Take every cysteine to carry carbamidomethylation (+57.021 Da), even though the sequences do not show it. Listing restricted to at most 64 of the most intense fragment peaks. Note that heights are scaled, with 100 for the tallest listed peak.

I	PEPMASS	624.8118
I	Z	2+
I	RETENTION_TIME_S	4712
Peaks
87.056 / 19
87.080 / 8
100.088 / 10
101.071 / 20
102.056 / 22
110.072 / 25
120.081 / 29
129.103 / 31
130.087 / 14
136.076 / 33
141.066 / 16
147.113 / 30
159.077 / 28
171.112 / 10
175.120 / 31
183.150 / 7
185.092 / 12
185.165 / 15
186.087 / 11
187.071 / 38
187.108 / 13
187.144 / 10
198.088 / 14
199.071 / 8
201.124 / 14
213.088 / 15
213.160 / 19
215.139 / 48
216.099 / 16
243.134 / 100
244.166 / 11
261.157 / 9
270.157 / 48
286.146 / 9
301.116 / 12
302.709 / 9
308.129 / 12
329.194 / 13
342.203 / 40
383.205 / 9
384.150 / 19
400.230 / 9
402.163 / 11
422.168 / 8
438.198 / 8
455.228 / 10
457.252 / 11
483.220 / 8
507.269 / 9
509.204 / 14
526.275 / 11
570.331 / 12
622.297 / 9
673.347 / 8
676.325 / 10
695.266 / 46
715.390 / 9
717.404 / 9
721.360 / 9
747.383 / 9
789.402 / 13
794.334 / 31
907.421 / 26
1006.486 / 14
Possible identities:
  LEVLVGESN[+0.9840]CK: 98%
Formula: C52H89N13O20S | Theoretical neutral mass: 1247.6068 Da | Precursor error: +1.8 ppm | Intensity explained: 37% | Source protein: Cystatin cpi-2 (cpi-2, G5ECM9) | Stretches of unproven order: L1-E2, G6-E7, N9-C10
Fragment matches: 147.113 = y1, 422.168 = y3, 509.204 = y4, 695.266 = y6, 794.334 = y7, 907.421 = y8, 1006.486 = y9, 243.134 = b2, 342.203 = b3, 129.103 = y1-H2O, 130.087 = y1-NH3, 215.139 = a2, 102.056 = imm(E)

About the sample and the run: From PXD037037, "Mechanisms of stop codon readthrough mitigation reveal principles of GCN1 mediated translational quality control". Species listed for the study: Caenorhabditis elegans and Homo sapiens. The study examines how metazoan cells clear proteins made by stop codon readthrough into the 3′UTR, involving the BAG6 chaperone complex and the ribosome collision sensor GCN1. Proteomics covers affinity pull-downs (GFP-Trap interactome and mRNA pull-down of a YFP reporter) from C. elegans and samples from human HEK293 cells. The enzyme used for digestion was trypsin. Instrument = Q Exactive HF; fragmentation = HCD.